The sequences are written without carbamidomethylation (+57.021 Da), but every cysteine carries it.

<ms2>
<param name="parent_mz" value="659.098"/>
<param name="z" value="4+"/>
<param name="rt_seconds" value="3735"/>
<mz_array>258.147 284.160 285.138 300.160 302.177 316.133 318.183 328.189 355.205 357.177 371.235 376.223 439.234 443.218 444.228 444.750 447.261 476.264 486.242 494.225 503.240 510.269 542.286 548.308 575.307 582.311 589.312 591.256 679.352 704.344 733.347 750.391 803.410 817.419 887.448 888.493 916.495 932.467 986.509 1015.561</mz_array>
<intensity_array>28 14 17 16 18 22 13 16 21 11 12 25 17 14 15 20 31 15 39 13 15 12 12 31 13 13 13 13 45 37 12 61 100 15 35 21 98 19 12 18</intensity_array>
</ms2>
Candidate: VIN(deam)DRFGIVEGLMTTVHAMTATQK, probability 0.90
Elemental formula: C114H189N31O36S2; Share of listed intensity explained: 59%; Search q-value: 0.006; Order not fixed by the main ion series: V1-N3, F6-G7, E10-T15, T22-K24
Assignments: y2-NH3 at 258.147, b5²⁺ at 300.160, int FGI at 318.183, b3 at 328.189, y3 at 376.223, int TTVH at 439.234, b4 at 443.218, y8²⁺ at 444.228, y4 at 447.261, y5 at 548.308, y6 at 679.352, y7 at 750.391, b7 at 803.410, y8 at 887.448, b8 at 916.495, y9 at 986.509, b9 at 1015.561

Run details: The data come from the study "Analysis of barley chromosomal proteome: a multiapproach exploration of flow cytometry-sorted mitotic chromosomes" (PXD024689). Material from Hordeum vulgare was analysed. Formaldehyde-fixed flow-sorted chromosomes were decrosslinked by heat, DNA digested by nuclease, proteins digested with trypsin in-gel or in-solution, peptides fractionated by SCX or reversed-phase microgradient, then nanoLC-MS/MS on a maXis UHR-Q-TOF, top-5 data-dependent CID. Sample details: strain: Morex. Digestion: trypsin. The experiment used maXis as its mass spectrometer.